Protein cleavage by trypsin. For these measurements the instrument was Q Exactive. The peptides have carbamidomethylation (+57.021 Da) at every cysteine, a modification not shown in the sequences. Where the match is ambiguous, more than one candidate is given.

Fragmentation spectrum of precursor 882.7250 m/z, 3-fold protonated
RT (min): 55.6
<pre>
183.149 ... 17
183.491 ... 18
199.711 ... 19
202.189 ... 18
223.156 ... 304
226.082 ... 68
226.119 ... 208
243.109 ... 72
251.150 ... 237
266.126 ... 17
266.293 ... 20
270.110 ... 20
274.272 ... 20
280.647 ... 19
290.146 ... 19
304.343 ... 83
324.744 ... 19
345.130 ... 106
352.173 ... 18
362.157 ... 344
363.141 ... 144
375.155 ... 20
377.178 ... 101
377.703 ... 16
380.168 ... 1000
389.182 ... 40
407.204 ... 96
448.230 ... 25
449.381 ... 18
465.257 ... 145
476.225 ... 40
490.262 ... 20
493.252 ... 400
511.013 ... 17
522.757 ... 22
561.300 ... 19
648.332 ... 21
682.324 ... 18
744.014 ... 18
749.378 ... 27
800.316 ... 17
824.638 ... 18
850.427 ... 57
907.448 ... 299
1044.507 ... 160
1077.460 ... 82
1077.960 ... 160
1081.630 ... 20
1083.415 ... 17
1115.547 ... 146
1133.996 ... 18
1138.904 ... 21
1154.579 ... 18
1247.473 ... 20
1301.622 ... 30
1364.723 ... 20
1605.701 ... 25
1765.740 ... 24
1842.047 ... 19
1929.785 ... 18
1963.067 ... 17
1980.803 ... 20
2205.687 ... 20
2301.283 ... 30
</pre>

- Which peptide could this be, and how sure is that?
  - NQHIPQYCGSCWAHGTTSALSDR	99%

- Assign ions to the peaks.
  290.146 y2 | 377.178 y3 | 490.262 y4 | 561.300 y5 | 648.332 y6 | 749.378 y7 | 850.427 y8 | 907.448 y9 | 1044.507 y10 | 522.757 y10^2+ | 1115.547 y11 | 1301.622 y12 | 1605.701 y15 | 1765.740 y16 | 1077.460 y19^2+ | 1133.996 y20^2+ | 243.109 b2 | 380.168 b3 | 493.252 b4 | 226.082 b2-17 | 362.157 b3-18 | 363.141 b3-17 | 476.225 b4-17 | 352.173 a3 | 465.257 a4 | 223.156 internal HI-28 | 226.119 internal PQ | 251.150 internal HI | 266.126 internal QH | 389.182 internal PQY | 1077.960 y19^2+ isotope

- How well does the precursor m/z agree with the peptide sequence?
  From the calculated m/z, 882.7239, an error of +1.2 ppm follows.